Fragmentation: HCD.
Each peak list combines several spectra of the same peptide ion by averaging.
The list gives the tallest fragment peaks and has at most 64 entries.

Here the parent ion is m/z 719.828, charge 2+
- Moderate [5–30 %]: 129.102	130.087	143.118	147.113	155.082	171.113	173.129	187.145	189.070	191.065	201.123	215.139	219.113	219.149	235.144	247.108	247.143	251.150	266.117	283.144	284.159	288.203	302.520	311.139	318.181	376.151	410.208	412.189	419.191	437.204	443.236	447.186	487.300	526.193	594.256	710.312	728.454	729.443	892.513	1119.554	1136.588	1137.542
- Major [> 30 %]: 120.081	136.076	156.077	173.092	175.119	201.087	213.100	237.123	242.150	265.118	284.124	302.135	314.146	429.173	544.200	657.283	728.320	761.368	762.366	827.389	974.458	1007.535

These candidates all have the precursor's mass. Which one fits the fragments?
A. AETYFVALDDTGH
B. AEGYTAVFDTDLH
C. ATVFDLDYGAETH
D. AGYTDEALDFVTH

Answer: A
Count of matched b and y ions: 11 for A, 2 for B, 3 for C and 1 for D.

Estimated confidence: 99%
Fragment ions:
156.077	y1
213.100	y2
314.146	y3
429.173	y4
544.200	y5
657.283	y6
728.320	y7
827.389	y8
974.458	y9
201.087	b2
302.135	b3
526.193	y5-H2O
710.312	y7-H2O
284.124	b3-H2O
447.186	b4-H2O
594.256	b5-H2O
173.092	a2
143.118	int VA-CO
171.113	int VA
219.149	int FV-CO
237.123	int TY-CO
247.108	int TY-H2O
247.143	int FV
265.118	int TY
283.144	int YF-CO
311.139	int YF
318.181	int FVA
410.208	int YFV
412.189	int TYF
120.081	Imm-F
136.076	Imm-Y
266.117	int TY 13C